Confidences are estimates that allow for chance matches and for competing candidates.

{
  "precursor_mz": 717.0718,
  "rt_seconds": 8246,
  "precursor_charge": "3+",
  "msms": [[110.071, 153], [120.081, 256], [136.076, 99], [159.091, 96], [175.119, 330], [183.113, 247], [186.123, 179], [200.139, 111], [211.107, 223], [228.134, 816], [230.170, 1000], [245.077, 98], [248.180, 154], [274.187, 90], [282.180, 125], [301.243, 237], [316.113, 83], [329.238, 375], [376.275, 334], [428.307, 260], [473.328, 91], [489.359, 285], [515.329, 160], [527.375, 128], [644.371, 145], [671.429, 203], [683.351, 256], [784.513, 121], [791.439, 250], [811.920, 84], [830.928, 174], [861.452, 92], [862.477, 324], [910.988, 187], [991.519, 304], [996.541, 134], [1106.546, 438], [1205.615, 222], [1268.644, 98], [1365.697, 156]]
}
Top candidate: (tmt)-VVVSGLPPSGSWQDLK(tmt) with a sodium ion in place of a proton (+21.982 Da); the site is not settled [90%]
Organism: Mus musculus
Measured neutral mass: 2148.194 Da
Identified fragments:
* 230.170 = tag ion
* 329.238 = b1
* 376.275 = y1
* 489.359 = y2
* 428.307 = b2
* 683.351 = y10(2+)
* 301.243 = a1
* 671.429 = b5
* 910.988 = y15(2+)
* 1365.697 = y10
* 527.375 = b3
* 784.513 = b6
* 1268.644 = y9
* 159.091 = imm(W)
* 861.452 = y14(2+)
* 811.920 = y13(2+)

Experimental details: The sample originates from Mus musculus. Sample conditions: material: primary lung fibroblasts; tmt channels: control, hypoosmotic, hyperosmotic, low temperature, high temperature (duplicates) mixed in one run. Proteins were digested with trypsin. Instrument: Q Exactive, HCD.